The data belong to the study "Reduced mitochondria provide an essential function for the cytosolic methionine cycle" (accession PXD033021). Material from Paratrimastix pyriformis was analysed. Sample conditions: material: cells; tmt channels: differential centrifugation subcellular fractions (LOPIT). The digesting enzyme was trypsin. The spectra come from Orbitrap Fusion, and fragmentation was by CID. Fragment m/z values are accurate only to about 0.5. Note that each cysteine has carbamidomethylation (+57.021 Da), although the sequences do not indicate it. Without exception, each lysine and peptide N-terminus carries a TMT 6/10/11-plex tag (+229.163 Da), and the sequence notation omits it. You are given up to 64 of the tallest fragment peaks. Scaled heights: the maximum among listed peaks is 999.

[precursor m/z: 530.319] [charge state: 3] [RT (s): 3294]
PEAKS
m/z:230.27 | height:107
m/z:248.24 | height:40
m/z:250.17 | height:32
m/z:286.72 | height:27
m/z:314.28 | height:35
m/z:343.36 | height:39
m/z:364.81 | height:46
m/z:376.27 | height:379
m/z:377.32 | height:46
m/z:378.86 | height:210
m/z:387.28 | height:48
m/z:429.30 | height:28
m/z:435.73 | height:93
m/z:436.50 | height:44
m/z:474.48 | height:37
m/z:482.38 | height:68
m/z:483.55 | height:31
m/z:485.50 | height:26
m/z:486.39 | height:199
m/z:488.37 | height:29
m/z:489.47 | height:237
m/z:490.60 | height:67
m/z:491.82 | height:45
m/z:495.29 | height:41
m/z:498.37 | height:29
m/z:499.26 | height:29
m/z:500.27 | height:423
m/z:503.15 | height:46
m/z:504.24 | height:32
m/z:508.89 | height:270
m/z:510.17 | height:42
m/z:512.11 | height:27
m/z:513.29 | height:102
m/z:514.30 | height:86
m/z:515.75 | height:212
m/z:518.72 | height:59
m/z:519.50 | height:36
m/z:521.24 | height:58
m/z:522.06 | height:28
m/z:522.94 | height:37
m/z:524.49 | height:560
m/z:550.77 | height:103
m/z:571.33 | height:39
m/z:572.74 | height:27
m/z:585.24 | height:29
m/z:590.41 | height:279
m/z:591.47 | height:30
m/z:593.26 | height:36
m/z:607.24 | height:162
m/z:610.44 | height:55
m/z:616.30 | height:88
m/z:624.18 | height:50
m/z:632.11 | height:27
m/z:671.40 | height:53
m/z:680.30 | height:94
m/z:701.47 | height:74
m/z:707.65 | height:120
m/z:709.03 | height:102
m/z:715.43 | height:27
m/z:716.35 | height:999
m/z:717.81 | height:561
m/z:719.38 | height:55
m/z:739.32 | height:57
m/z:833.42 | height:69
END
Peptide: LRQENETLK
Match confidence: 0.99
Mods: only the fixed ones | Chemical formula: C63[13C]8H123N17[15N]2O21 | Explained intensity: 38% | Taxon: Paratrimastix pyriformis
Fragment annotation: y1+ +K = 376.27, y2+ +L = 489.47, y3+ +T = 590.41, y4+ +E = 719.38, y5+ +N = 833.42, b1+ +L = 343.36, b4++ +RQE = 378.86, b5++ +N = 435.73, b6++ +E = 500.27, b7++ +T = 550.77, b8++ +L = 607.24, precursor-H2O+++ = 524.49, y1+ 13C = 377.32, y2+ 13C = 490.60, y3+ 13C = 591.47